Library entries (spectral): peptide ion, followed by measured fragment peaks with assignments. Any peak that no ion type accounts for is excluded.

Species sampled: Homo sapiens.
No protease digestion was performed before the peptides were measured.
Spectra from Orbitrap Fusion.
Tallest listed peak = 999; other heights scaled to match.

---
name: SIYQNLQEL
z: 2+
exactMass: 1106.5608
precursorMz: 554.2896
mass: [84.0443, 86.0969, 102.0551, 132.1027, 136.0764, 173.1296, 201.1246, 243.1357, 292.1316, 406.1744, 545.7831, 606.2935, 616.3380, 719.3719, 847.4333, 976.4789]
intensity: [248, 999, 94, 482, 273, 457, 193, 366, 232, 177, 109, 122, 234, 283, 293, 474]
assignment: ["imm(E-H2O)", "imm(L/I)", "imm(E)", "y(1)", "imm(Y)", "a(2)", "b(2)", "y(2)-H2O", "internal YQ", "internal YQN", "precursor-NH3^2+", "b(5)", "y(5)", "b(6)", "b(7)", "b(8)"]
Match confidence: very high